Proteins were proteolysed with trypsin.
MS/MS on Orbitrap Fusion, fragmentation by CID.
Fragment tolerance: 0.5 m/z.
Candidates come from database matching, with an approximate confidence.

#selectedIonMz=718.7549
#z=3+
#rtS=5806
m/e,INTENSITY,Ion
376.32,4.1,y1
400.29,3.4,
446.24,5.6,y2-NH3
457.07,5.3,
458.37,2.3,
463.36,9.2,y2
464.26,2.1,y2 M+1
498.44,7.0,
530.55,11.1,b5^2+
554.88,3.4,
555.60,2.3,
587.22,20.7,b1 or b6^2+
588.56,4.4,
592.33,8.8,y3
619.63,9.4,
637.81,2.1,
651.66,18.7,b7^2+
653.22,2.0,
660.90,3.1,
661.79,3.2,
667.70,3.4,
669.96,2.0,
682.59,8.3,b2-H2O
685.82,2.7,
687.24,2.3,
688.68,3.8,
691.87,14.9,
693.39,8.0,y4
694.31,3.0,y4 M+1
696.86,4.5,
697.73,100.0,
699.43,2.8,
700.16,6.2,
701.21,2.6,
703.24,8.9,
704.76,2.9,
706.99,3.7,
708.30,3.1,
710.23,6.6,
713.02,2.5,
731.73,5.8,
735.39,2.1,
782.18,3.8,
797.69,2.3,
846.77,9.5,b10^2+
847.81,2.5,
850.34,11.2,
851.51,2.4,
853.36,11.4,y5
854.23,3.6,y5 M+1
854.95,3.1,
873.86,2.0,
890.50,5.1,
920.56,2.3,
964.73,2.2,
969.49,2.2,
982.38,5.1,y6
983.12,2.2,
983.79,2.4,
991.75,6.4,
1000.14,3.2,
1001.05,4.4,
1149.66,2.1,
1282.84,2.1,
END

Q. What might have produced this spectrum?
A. [+229.1629]-K[+229.1629]IVLM[+15.9949]LEC[+57.0215]TESK[+229.1629] (confidence 99%)

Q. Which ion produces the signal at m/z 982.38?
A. That's y6 at m/z 982.38, in other words the last 6 residues (ECTESK), charge 1+.

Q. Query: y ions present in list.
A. y1, y2, y3, y4, y5 and y6.